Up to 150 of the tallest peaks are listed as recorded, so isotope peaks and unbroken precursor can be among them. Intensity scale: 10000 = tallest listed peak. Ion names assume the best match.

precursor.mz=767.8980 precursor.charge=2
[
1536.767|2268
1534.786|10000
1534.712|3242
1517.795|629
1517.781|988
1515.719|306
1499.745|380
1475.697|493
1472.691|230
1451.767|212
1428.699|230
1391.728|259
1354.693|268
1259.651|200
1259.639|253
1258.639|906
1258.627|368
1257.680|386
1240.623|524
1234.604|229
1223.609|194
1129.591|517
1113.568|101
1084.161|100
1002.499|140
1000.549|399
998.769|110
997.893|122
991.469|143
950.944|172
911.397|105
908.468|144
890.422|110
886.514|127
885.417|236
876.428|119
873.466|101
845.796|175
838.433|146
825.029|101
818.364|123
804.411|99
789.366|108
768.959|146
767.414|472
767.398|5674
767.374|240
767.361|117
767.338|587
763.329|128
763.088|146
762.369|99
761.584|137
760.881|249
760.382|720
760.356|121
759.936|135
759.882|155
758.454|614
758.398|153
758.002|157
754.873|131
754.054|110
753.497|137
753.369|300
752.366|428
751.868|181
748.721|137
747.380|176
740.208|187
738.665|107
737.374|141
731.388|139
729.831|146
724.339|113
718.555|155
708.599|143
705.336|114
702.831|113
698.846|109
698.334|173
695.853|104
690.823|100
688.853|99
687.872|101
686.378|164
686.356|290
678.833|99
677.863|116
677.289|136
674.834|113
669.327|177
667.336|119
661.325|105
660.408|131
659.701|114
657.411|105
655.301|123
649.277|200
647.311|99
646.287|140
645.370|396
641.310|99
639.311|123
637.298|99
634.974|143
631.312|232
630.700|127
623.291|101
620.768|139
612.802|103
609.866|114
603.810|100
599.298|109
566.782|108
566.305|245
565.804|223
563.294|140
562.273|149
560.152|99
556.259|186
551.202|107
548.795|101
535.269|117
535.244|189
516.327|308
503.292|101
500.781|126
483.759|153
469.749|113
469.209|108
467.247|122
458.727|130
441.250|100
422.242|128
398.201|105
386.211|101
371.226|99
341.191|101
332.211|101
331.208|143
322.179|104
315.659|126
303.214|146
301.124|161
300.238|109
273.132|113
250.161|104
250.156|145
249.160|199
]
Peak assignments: y2 +KR (303.214); y4 +NV (516.327); y5 +E (645.370); y6 +L (758.454); y7 +Q (886.514); y8 +N (1000.549); y8²⁺ (500.781); y9 +E (1129.591); y10 +Q(deam) (1258.639); y11²⁺ +I (686.356); b4 (535.244); b5 +N (649.277); b7 +QL (890.422); y10-H2O (1240.623); y11-NH3 (1354.693); y11-NH3²⁺ (677.863); a2 (249.160); p (1534.786); y10 M+1 (1259.639); y10 M+1 (1259.651)
Candidates:
#1 YIQ(deam)ENQLENVKR (prob. 0.90)
Theoretical neutral mass: 1533.7787 Da; Mass error: +1.8 ppm; Matched intensity: 33%; Observed mass: 1533.781 Da; Order not shown by the fragments: N9-V10, K11-R12

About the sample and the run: This sample is of Chryseobacterium nematophagum origin. The sample: material: culture supernatant (secreted proteins); genotype: wild type; time: overnight culture; extract: TCA precipitation. The protease used was trypsin. Which instrument? timsTOF HT.